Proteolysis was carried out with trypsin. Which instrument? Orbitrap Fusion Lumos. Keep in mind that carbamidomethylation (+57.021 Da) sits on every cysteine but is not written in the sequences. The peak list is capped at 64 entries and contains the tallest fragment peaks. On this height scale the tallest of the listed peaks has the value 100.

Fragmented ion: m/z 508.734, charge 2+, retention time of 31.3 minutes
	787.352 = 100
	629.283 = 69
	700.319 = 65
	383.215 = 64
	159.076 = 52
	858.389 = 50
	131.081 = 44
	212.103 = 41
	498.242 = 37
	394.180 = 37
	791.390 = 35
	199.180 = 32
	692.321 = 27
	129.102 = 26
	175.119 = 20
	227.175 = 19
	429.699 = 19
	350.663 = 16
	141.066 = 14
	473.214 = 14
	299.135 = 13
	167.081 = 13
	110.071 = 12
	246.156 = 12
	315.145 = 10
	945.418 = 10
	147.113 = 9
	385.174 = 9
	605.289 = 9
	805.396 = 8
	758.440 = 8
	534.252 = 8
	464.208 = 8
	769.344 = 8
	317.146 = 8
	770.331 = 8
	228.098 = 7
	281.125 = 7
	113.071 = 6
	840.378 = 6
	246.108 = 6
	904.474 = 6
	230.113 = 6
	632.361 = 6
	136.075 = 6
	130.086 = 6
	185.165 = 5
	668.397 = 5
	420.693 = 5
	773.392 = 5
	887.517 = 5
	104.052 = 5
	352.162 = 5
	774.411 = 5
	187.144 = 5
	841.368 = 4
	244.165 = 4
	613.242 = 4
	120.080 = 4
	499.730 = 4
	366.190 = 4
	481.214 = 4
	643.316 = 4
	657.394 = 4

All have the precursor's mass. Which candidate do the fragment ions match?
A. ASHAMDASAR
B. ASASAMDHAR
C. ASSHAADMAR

Result: B, ASASAMDHAR. b and y ion matches: 8 for A, 17 for B and 8 for C.

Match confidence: 99%
Interpreted peaks:
- 104.052: imm M
- 110.071: imm H
- 131.081: a2
- 141.066: b2-H2O
- 159.076: b2
- 175.119: y1
- 212.103: b3-H2O
- 228.098: internal-SAS-H2O
- 230.113: b3
- 246.108: internal-SAS
- 246.156: y2
- 299.135: b4-H2O
- 315.145: y5(2+)
- 317.146: b4
- 350.663: y6(2+)
- 366.190: y3-NH3
- 383.215: y3
- 385.174: y7-H2O(2+)
- 394.180: y7(2+)
- 420.693: y8-H2O(2+)
- 429.699: y8(2+)
- 464.208: y9-H2O(2+)
- 473.214: y9(2+)
- 481.214: y4-NH3
- 498.242: y4
- 499.730: precursor-H2O(2+)
- 629.283: y5
- 700.319: y6
- 769.344: y7-H2O
- 770.331: y7-NH3
- 787.352: y7
- 840.378: y8-H2O
- 841.368: y8-NH3
- 858.389: y8
- 945.418: y9